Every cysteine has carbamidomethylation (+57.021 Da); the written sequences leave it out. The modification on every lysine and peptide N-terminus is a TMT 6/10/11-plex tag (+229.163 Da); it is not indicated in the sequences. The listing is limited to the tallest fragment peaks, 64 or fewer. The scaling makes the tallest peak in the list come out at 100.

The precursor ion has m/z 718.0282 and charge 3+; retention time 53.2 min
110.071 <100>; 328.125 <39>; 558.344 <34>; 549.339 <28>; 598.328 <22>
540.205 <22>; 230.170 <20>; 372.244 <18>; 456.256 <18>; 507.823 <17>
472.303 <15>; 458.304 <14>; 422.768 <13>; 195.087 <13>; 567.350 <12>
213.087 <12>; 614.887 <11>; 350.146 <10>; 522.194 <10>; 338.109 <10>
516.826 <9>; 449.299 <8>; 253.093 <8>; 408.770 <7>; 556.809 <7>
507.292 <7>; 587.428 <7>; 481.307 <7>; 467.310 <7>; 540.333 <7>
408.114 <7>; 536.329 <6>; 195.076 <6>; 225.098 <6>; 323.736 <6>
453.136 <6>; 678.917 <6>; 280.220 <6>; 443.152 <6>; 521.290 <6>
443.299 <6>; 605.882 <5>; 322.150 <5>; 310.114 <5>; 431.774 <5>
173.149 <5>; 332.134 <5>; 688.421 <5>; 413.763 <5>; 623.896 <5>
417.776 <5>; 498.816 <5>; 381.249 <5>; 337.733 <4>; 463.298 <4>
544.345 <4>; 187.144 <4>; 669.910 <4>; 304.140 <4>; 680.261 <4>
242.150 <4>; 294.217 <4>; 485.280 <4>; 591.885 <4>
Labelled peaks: 110.071 [imm. H]; 195.087 [internal HG]; 213.087 [internal PD]; 225.098 [internal DH-CO]; 230.170 [tag ion]; 242.150 [internal LQ]; 253.093 [internal DH]; 294.217 [b1++]; 310.114 [y3-H2O]; 328.125 [y3]; 337.733 [b2++]; 350.146 [internal PDH]; 372.244 [b3-H3PO4++]; 422.768 [b4-H3PO4++]; 443.152 [y4]; 472.303 [b5-H3PO4++]; 507.823 [b6-H3PO4++]; 521.290 [b5++]; 522.194 [y5-H2O]; 540.205 [y5]; 556.809 [b6++]; 558.344 [b7-H3PO4++]; 587.428 [b1]; 598.328 [b7-H2O++]; 614.887 [b8-H3PO4++]; 678.917 [b9-H3PO4++]; 680.261 [y7-H2O]
Assignment: KSS[Phospho]TVATLQGTPDHGD, 0.65 / KSST[Phospho]VATLQGTPDHGD, 0.30 / KS[Phospho]STVATLQGTPDHGD, 0.05
Too few site-determining ions to place the modification firmly.
Protein's organism: Homo sapiens
Measured neutral mass: 2151.063 Da

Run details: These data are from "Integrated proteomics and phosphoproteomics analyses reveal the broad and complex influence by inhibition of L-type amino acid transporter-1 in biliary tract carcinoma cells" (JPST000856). The biological source of the sample is Homo sapiens. Recorded for this sample: strain: HuCCT1; material: biliary tract cancer cells; extract: IMAC phosphopeptide enrichment. The peptides come from proteins digested with trypsin. Note that the instrument was Q Exactive.